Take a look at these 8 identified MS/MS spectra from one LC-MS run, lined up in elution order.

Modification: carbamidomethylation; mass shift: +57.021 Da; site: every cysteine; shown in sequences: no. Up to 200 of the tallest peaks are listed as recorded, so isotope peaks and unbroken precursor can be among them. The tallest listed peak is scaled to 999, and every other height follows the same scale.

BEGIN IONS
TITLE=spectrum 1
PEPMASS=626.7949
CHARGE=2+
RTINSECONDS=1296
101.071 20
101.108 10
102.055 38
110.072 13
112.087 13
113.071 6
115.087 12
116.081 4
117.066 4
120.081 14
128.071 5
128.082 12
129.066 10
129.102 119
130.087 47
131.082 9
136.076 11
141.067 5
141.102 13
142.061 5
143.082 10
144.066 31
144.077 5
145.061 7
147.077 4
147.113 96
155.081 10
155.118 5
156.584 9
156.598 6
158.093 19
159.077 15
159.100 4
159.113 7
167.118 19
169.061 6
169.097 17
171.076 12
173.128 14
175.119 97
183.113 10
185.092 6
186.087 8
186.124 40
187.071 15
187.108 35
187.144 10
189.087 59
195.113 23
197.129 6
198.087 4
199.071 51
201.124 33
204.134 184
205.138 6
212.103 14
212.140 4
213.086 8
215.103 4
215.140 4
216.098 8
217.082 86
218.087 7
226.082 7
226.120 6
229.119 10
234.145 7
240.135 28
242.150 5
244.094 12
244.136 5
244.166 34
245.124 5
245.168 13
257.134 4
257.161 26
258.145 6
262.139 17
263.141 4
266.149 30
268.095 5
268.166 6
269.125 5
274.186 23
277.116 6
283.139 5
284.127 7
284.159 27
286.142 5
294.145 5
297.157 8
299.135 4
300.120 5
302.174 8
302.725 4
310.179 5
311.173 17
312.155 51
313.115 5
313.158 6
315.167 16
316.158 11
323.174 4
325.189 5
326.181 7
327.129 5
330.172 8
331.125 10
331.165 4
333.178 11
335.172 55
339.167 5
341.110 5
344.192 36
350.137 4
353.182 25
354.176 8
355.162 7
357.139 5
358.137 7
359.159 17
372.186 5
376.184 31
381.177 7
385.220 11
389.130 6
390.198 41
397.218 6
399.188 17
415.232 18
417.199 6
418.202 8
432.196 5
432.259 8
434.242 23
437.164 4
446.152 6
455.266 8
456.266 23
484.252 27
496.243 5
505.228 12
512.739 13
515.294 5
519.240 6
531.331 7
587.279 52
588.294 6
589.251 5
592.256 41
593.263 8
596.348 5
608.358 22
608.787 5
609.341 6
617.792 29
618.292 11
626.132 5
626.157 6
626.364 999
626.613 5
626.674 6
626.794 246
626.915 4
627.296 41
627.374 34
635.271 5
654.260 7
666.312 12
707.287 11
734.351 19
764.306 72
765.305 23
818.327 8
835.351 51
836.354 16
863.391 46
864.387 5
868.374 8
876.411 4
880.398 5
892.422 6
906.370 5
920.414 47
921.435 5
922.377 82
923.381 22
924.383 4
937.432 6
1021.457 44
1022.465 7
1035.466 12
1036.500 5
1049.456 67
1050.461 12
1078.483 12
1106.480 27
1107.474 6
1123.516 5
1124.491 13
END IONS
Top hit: VERSDFEGEGK
Assignment confidence: 0.99
Peak labels: y(1) at 147.11 | y(2) at 204.13 | y(3) at 333.18 | y(4) at 390.20 | y(5) at 519.24 | y(6) at 666.31 | y(8) at 868.37 | y(9)²⁺ at 512.74 | b(2) at 229.12 | b(3) at 385.22 | b(5) at 587.28 | b(5)²⁺ at 294.15 | b(6) at 734.35 | b(7) at 863.39 | b(7)²⁺ at 432.20 | b(8) at 920.41 | b(9) at 1049.46 | b(10) at 1106.48 | y(1)-H2O at 129.10 | y(1)-NH3 at 130.09 | y(2)-H2O at 186.12 | y(2)-NH3 at 187.11 | y(3)-H2O at 315.17 | y(4)-H2O at 372.19 | y(7)-NH3 at 764.31 | a(2) at 201.12 | a(8) at 892.42 | a(9) at 1021.46 | a(10) at 1078.48 | precursor-H2O²⁺ at 617.79 | precursor²⁺ at 626.79 | GEG-H2O internal at 226.08 | GEG internal at 244.09 | SDF internal at 350.14 | imm(K) at 101.11 | imm(E) at 102.06 | imm(R-NH3) at 112.09 | imm(F) at 120.08 | y(2)+i at 205.14 | precursor-H2O²⁺+i at 618.29 | precursor²⁺+i at 627.30 | y(7)-NH3+i at 765.31 | b(7)+i at 864.39 | a(9)+i at 1022.47 | b(9)+i at 1050.46 | b(10)+i at 1107.47
Likely co-fragmented peptide: DTLSAGDSENDK [z=2] - b(2) at 217.08 | y(2) at 262.14 | y(3) at 376.18 | b(4) at 417.20 | y(4) at 505.23 | y(5) at 592.26 | y(6) at 707.29 | y(9) at 922.38 | y(10) at 1035.47

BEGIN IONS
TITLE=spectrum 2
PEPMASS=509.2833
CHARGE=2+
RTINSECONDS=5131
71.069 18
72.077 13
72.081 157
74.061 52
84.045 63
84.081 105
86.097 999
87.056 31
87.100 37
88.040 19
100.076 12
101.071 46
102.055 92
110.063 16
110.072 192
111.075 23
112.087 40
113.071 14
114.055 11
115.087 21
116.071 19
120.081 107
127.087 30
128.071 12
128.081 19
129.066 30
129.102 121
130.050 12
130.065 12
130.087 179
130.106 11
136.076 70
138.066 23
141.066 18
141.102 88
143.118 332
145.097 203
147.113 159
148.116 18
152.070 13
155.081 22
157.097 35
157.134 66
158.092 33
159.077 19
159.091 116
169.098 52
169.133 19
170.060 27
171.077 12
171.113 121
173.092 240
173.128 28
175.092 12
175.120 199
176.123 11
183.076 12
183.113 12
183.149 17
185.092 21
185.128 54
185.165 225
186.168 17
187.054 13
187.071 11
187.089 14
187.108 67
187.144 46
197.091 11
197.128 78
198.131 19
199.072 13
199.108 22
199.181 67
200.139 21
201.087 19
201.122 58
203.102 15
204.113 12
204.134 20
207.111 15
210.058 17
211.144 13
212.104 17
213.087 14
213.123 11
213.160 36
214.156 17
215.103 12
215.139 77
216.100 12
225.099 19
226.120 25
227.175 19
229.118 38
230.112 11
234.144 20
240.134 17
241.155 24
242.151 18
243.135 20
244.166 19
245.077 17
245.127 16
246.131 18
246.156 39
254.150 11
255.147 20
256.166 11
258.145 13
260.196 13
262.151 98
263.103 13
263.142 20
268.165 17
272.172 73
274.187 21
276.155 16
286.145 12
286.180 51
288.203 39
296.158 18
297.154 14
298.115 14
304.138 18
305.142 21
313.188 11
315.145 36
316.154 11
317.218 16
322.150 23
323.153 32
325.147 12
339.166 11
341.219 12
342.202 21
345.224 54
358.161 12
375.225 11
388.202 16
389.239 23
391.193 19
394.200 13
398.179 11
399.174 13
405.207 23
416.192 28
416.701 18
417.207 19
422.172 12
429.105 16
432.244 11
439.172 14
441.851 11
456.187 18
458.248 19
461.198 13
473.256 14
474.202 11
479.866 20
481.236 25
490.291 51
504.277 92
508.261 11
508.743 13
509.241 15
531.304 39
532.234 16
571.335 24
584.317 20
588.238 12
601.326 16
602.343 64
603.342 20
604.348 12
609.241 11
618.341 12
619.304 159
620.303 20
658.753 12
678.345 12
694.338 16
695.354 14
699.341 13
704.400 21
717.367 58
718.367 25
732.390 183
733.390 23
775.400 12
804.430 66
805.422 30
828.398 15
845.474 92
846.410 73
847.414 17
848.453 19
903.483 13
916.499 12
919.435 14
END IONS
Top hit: TAILDLESR
Assignment confidence: 0.99
Peak labels: y(1) at 175.12 | y(2) at 262.15 | y(3) at 391.19 | y(4) at 504.28 | y(5) at 619.30 | y(6) at 732.39 | y(7) at 845.47 | b(2) at 173.09 | b(3) at 286.18 | y(1)-NH3 at 158.09 | y(2)-NH3 at 245.13 | b(2)-H2O at 155.08 | b(3)-H2O at 268.17 | a(1) at 74.06 | a(2) at 145.10 | ILD internal at 342.20 | DLE internal at 358.16 | imm(E-H2O) at 84.05 | imm(L/I) at 86.10 | imm(D) at 88.04 | imm(E) at 102.06 | imm(R-NH3) at 112.09 | imm(L/I)+i at 87.10 | y(1)+i at 176.12 | y(5)+i at 620.30 | y(6)+i at 733.39
Likely co-fragmented peptide: GLEDAWVAR [z=2] - b(2) at 171.11 | y(2) at 246.16 | y(3) at 345.22 | y(4) at 531.30 | y(5) at 602.34 | y(6) at 717.37 | y(7) at 846.41

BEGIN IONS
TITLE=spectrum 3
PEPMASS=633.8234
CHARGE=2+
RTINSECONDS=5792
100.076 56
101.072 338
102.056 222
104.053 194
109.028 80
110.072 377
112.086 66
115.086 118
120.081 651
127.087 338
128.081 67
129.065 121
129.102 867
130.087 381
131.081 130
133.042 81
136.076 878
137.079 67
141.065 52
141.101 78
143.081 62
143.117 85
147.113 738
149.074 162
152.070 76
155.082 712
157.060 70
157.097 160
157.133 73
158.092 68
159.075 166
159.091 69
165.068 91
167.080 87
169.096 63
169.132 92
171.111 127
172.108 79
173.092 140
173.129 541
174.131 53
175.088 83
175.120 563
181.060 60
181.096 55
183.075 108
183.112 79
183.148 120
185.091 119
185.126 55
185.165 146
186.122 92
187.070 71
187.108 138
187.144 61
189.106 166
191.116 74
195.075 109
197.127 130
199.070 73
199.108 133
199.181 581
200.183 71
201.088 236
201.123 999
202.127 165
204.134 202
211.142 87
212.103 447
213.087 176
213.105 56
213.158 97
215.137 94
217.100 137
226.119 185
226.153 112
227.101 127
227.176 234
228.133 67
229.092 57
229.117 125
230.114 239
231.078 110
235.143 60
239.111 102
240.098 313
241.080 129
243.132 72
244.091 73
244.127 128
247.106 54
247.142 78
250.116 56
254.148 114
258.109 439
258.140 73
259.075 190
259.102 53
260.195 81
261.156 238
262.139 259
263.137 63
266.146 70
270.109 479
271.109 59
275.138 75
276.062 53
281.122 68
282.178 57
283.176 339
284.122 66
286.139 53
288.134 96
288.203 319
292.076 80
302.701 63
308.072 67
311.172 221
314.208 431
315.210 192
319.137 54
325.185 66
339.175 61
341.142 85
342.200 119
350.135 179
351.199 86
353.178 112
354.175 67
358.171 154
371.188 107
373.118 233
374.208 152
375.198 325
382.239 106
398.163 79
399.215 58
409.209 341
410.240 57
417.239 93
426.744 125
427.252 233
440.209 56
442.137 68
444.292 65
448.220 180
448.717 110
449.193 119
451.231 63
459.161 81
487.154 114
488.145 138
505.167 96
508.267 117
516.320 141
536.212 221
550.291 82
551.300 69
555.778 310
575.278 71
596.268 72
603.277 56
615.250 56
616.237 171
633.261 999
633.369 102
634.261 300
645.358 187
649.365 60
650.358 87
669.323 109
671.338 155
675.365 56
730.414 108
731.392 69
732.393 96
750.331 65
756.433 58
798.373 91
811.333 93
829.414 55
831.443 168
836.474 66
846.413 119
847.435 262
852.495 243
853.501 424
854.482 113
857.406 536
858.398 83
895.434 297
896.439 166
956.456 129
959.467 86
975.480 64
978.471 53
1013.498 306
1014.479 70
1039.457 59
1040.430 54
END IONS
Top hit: VGPGVGEYVFDK
Assignment confidence: 0.99
Peak labels: y(1) at 147.11 | y(2) at 262.14 | y(3) at 409.21 | y(4) at 508.27 | y(5) at 671.34 | y(7) at 857.41 | y(8) at 956.46 | y(9) at 1013.50 | y(10)²⁺ at 555.78 | b(2) at 157.10 | b(3) at 254.15 | b(4) at 311.17 | b(5) at 410.24 | y(1)-NH3 at 130.09 | y(2)-H2O at 244.13 | y(11)-H2O²⁺ at 575.28 | a(2) at 129.10 | a(3) at 226.15 | a(4) at 283.18 | GPG internal at 212.10 | VGE internal at 286.14 | GEY internal at 350.14 | PGVGEY internal at 603.28 | imm(E) at 102.06 | imm(F) at 120.08 | imm(Y) at 136.08 | imm(Y)+i at 137.08 | GPG internal+i at 213.11

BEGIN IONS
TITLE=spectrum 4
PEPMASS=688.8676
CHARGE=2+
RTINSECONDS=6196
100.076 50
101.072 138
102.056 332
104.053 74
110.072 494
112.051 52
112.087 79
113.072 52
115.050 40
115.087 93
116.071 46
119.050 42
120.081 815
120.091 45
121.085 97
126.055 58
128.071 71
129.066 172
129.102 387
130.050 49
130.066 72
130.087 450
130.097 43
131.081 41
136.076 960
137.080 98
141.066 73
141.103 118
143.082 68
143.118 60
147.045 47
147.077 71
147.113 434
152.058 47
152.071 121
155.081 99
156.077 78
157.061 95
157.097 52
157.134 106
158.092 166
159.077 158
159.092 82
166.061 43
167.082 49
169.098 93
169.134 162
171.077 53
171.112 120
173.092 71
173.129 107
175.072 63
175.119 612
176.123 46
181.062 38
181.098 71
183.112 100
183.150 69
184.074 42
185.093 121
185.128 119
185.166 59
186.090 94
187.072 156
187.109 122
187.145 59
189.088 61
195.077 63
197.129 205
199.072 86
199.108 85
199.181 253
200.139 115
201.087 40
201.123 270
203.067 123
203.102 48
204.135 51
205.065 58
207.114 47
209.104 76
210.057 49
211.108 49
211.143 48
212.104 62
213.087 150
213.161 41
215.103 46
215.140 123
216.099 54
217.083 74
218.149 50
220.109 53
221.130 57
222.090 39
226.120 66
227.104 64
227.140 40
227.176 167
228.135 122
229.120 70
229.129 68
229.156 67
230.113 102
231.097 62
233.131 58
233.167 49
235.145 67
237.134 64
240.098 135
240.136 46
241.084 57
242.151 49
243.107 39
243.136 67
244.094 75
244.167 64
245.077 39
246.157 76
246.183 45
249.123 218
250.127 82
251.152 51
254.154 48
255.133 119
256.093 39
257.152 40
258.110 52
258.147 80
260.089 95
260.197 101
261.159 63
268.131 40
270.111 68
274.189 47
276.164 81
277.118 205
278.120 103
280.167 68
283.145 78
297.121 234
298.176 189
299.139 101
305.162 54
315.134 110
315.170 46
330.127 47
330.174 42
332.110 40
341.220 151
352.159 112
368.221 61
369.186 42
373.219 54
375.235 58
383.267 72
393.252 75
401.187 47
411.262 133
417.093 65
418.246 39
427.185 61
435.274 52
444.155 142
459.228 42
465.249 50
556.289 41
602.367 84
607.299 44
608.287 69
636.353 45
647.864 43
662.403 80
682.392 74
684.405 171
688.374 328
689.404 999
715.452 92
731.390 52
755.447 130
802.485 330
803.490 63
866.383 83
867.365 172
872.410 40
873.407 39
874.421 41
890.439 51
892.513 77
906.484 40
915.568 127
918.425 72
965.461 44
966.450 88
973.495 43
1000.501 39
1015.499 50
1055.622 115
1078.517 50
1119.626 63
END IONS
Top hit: EQGM(+15.99)ISLNLVTR
Assignment confidence: 0.99
Peak labels: y(1) at 175.12 | y(3) at 375.24 | y(5) at 602.37 | y(6) at 715.45 | y(7) at 802.49 | y(8) at 915.57 | y(10) at 1119.63 | b(2) at 258.11 | b(3) at 315.13 | y(1)-NH3 at 158.09 | y(10)-CH4SO at 1055.62 | b(2)-H2O at 240.10 | b(2)-NH3 at 241.08 | b(3)-H2O at 297.12 | b(4)-H2O at 444.16 | a(1) at 102.06 | a(2) at 230.11 | imm(Q) at 101.07 | imm(M) at 104.05 | imm(R-NH3) at 112.09 | y(1)+i at 176.12 | y(7)+i at 803.49

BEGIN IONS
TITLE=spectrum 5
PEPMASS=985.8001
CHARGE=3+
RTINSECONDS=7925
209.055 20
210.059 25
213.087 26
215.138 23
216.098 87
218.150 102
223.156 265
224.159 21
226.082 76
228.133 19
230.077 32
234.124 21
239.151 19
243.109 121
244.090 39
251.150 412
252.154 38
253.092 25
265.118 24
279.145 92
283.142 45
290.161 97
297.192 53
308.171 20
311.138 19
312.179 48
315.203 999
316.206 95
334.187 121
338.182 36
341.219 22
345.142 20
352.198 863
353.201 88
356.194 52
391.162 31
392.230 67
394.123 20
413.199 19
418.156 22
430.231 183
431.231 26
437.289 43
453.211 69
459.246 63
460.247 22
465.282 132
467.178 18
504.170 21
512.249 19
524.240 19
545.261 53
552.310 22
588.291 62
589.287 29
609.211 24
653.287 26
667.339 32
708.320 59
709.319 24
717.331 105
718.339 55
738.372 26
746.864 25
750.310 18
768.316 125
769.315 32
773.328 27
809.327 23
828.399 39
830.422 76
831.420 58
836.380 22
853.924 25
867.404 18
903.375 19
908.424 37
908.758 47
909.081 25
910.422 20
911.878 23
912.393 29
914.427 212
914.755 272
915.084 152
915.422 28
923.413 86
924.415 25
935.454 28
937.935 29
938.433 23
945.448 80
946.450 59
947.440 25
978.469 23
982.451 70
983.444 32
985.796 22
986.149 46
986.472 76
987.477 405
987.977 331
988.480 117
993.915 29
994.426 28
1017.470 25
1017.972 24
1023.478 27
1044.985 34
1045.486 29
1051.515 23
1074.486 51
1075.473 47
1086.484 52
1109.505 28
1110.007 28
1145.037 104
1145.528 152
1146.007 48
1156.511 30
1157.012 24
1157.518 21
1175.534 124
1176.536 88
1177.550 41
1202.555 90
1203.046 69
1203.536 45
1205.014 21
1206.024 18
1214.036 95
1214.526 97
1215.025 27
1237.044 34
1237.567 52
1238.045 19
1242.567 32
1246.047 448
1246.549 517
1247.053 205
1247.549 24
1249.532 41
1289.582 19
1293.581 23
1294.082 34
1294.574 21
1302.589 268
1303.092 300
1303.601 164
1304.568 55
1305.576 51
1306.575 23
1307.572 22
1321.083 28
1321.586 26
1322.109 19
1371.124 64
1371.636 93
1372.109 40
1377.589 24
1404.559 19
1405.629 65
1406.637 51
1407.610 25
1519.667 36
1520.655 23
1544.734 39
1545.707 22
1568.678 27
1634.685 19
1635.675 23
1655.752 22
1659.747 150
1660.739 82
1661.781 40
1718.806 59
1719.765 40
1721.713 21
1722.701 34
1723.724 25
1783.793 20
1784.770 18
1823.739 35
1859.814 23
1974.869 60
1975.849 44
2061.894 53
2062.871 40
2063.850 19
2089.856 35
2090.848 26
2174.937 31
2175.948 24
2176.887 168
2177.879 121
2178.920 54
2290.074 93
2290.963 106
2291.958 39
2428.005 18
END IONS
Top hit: TIHLSDAEDVRPMLQYYSQYDDPAK
Assignment confidence: 0.99
Peak labels: y(2) at 218.15 | y(3) at 315.20 | y(4) at 430.23 | y(5) at 545.26 | y(6) at 708.32 | y(7) at 836.38 | y(8) at 923.41 | y(9) at 1086.48 | y(10) at 1249.53 | y(11) at 1377.59 | y(14) at 1718.81 | y(15)²⁺ at 937.94 | y(16)²⁺ at 987.48 | y(17)²⁺ at 1044.99 | y(18)²⁺ at 1109.51 | y(19)²⁺ at 1145.04 | y(20)²⁺ at 1202.56 | y(21)²⁺ at 1246.05 | y(22)²⁺ at 1302.59 | y(23)²⁺ at 1371.12 | b(2) at 215.14 | b(3) at 352.20 | b(4) at 465.28 | b(5) at 552.31 | b(6) at 667.34 | b(7) at 738.37 | b(8) at 867.40 | b(9) at 982.45 | b(15)²⁺ at 853.92 | b(16)²⁺ at 935.45 | b(22)²⁺ at 1321.08 | y(3)-H2O at 297.19 | y(4)-NH3 at 413.20 | y(8)-H2O²⁺ at 453.21 | y(16)-H2O²⁺ at 978.47 | y(21)-H2O²⁺ at 1237.04 | y(21)-NH3²⁺ at 1237.57 | y(22)-H2O²⁺ at 1293.58 | b(3)-H2O at 334.19 | b(18)-H2O²⁺ at 1051.52 | a(4) at 437.29 | precursor³⁺ at 985.80 | DP internal at 213.09 | SQ internal at 216.10 | IH-CO internal at 223.16 | IH internal at 251.15 | HLS internal at 338.18 | YDD internal at 394.12 | IH-CO internal+i at 224.16 | IH internal+i at 252.15 | y(3)+i at 316.21 | b(3)+i at 353.20 | y(4)+i at 431.23 | y(6)+i at 709.32 | y(8)+i at 924.42 | y(15)²⁺+i at 938.43 | y(16)²⁺+i at 987.98 | y(16)²⁺+2i at 988.48 | y(17)²⁺+i at 1045.49 | y(18)²⁺+i at 1110.01 | y(20)²⁺+i at 1203.05 | y(21)²⁺+i at 1246.55 | y(21)²⁺+2i at 1247.05 | y(21)²⁺+3i at 1247.55 | y(22)-H2O²⁺+i at 1294.08 | y(22)-H2O²⁺+2i at 1294.57 | y(22)²⁺+i at 1303.09 | y(22)²⁺+2i at 1303.60 | b(22)²⁺+i at 1321.59 | y(23)²⁺+i at 1371.64

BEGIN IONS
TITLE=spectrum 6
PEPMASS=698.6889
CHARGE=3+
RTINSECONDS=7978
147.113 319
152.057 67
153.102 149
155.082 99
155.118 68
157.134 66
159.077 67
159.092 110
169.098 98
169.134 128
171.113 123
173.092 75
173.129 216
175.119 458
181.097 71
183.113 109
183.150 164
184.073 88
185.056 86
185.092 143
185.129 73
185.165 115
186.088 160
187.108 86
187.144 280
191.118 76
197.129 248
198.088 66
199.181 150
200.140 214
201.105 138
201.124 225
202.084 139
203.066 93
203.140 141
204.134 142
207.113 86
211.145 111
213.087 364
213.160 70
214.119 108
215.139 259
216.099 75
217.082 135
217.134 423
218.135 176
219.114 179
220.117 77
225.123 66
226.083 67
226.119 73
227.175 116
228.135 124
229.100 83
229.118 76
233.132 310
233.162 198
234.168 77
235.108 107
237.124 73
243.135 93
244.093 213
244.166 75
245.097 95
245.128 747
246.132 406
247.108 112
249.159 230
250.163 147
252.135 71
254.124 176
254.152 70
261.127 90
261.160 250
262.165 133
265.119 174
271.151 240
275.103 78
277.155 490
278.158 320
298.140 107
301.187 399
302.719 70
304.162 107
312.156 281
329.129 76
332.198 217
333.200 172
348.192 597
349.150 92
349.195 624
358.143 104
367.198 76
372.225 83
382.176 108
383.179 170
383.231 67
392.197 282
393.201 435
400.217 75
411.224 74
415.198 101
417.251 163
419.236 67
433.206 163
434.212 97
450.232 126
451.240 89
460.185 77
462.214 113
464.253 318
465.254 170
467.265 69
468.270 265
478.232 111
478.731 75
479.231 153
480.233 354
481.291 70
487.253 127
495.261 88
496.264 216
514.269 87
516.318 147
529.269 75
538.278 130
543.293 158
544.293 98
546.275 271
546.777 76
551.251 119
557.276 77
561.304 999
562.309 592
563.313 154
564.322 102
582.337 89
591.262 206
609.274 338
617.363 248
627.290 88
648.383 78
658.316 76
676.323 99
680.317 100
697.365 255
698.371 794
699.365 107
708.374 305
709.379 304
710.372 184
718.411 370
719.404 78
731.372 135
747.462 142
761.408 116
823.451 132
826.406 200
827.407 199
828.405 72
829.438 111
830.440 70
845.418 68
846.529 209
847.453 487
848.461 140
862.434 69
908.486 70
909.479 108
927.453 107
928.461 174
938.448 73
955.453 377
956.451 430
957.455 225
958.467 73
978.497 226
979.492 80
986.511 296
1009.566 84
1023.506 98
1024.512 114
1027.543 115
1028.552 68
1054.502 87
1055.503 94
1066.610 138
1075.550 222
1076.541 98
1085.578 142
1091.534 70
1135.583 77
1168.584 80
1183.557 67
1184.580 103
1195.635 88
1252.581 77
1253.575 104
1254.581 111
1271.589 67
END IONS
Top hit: LTVNM(+15.99)TIETPMETTVLER
Assignment confidence: 0.98
Peak labels: y(1) at 175.12 | y(2) at 304.16 | y(3) at 417.25 | y(4) at 516.32 | y(5) at 617.36 | y(6) at 718.41 | y(7) at 847.45 | y(8) at 978.50 | y(9) at 1075.55 | y(9)²⁺ at 538.28 | b(2) at 215.14 | y(3)-NH3 at 400.22 | y(7)-H2O at 829.44 | y(9)-H2O²⁺ at 529.27 | b(2)-H2O at 197.13 | b(4)-NH3 at 411.22 | b(5)-H2O at 557.28 | a(2) at 187.14 | y(7)-H2O+i at 830.44 | y(7)+i at 848.46 | y(8)+i at 979.49
Likely co-fragmented peptide: NRPLTDEELDSLFPPGYK [z=3] - y(1) at 147.11 | b(2) at 271.15 | y(3) at 367.20 | y(4) at 464.25 | b(4) at 481.29 | y(5) at 561.30 | b(5) at 582.34 | b(6) at 697.37 | y(6) at 708.37 | b(7) at 826.41 | y(8) at 908.49 | b(8) at 955.45 | b(10) at 1183.56

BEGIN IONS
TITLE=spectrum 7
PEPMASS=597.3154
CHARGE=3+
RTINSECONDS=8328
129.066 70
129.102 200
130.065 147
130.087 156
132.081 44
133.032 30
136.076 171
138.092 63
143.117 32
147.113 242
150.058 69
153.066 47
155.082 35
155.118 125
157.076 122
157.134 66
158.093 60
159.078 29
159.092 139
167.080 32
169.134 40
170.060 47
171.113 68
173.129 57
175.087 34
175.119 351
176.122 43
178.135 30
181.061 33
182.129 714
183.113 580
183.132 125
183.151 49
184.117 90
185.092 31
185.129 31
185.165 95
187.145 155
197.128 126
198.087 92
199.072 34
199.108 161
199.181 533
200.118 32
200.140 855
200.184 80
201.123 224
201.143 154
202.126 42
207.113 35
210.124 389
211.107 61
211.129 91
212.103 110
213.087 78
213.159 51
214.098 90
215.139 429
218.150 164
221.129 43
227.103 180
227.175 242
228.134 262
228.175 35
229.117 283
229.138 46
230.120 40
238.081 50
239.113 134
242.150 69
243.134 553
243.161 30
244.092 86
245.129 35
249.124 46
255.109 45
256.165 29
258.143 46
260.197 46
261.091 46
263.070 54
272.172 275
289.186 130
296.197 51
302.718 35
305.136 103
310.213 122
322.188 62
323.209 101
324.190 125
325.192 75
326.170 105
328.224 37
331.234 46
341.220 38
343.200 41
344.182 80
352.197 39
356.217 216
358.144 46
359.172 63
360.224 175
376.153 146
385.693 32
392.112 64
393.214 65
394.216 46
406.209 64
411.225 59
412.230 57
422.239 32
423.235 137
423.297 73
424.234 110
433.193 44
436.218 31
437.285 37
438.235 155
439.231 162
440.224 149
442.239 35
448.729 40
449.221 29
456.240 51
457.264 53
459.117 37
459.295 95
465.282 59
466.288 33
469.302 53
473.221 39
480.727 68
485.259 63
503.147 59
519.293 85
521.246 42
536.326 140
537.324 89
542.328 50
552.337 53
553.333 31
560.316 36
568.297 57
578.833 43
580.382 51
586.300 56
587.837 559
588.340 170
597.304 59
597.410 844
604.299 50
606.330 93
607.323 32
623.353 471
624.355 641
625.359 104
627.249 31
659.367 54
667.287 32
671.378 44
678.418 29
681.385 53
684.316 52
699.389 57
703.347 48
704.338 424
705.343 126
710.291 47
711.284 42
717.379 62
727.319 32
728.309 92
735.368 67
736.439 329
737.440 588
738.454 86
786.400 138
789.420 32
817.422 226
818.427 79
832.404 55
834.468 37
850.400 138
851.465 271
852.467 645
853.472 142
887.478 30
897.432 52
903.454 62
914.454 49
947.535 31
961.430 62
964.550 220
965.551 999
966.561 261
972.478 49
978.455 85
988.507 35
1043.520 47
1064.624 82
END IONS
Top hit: LEILETLQDEM(+15.99)VAAAK
Assignment confidence: 0.99
Peak labels: y(1) at 147.11 | y(2) at 218.15 | y(3) at 289.19 | y(4) at 360.22 | y(5) at 459.30 | y(6) at 606.33 | y(7) at 735.37 | y(8) at 850.40 | y(9) at 978.46 | b(2) at 243.13 | b(3) at 356.22 | b(4) at 469.30 | b(6) at 699.39 | y(1)-H2O at 129.10 | y(1)-NH3 at 130.09 | y(2)-H2O at 200.14 | y(2)-NH3 at 201.12 | y(4)-NH3 at 343.20 | y(6)-CH4SO at 542.33 | y(8)-CH4SO at 786.40 | y(9)-CH4SO at 914.45 | y(9)-NH3 at 961.43 | y(9)-H2O²⁺ at 480.73 | b(6)-H2O at 681.39 | a(2) at 215.14 | a(3) at 328.22 | y(2)-H2O+i at 201.14 | y(2)-NH3+i at 202.13
Likely co-fragmented peptide: QVLDISITFR [z=2] - y(1) at 175.12 | b(2) at 228.13 | y(2) at 322.19 | b(3) at 341.22 | y(3) at 423.24 | y(5) at 623.35 | y(6) at 736.44 | y(7) at 851.47 | y(8) at 964.55

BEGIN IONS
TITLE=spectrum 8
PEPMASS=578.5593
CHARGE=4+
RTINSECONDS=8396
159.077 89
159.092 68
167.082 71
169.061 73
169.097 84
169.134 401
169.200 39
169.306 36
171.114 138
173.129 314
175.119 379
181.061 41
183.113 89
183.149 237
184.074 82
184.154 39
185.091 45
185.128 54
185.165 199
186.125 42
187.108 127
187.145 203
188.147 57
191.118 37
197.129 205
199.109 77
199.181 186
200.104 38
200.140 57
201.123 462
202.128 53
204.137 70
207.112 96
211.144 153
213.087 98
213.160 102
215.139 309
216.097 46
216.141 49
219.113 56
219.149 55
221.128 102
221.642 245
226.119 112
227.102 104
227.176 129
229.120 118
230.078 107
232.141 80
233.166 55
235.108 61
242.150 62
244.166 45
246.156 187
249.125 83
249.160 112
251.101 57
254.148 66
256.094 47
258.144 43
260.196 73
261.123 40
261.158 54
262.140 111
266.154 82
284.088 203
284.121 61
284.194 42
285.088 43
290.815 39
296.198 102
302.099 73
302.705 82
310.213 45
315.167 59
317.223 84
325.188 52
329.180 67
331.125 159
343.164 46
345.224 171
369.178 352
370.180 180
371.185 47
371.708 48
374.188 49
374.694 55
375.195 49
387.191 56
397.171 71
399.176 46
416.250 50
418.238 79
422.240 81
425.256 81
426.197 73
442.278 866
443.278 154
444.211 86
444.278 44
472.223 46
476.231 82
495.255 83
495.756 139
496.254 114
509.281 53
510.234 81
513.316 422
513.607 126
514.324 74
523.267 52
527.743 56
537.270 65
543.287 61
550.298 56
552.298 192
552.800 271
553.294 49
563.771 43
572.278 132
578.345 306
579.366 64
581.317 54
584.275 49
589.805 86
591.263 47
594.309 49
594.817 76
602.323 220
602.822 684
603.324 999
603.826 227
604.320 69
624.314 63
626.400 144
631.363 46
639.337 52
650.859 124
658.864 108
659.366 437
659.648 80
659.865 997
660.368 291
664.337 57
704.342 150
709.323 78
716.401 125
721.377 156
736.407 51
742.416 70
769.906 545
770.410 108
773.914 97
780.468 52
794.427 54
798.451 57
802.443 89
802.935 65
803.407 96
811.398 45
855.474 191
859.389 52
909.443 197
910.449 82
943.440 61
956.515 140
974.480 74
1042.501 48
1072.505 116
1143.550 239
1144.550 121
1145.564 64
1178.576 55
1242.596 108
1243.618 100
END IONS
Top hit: SLAQHSGLDYAVLTGGDIAPLGR
Assignment confidence: 0.99
Peak labels: y(1) at 175.12 | y(2) at 232.14 | y(3) at 345.22 | y(4) at 442.28 | y(4)²⁺ at 221.64 | y(5) at 513.32 | y(6) at 626.40 | y(8) at 798.45 | y(9) at 855.47 | y(10) at 956.52 | b(2) at 201.12 | b(6) at 624.31 | b(9) at 909.44 | b(10) at 1072.51 | b(11) at 1143.55 | b(11)²⁺ at 572.28 | y(4)-NH3 at 425.26 | b(2)-H2O at 183.11 | b(3)-H2O at 254.15 | a(2) at 173.13 | a(3) at 244.17 | TGG internal at 216.10 | GGD internal at 230.08 | SGL internal at 258.14 | LTGG internal at 329.18 | TGGD internal at 331.13 | GGDI internal at 343.16 | b(2)+i at 202.13 | y(4)+i at 443.28 | y(4)+2i at 444.28 | y(5)+i at 514.32 | b(9)+i at 910.45 | b(11)+i at 1144.55

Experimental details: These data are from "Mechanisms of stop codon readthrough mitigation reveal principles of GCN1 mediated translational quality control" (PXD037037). The study's record names Caenorhabditis elegans and Homo sapiens. The peptides come from proteins digested with trypsin. Instrument: Q Exactive HF; fragmentation: HCD.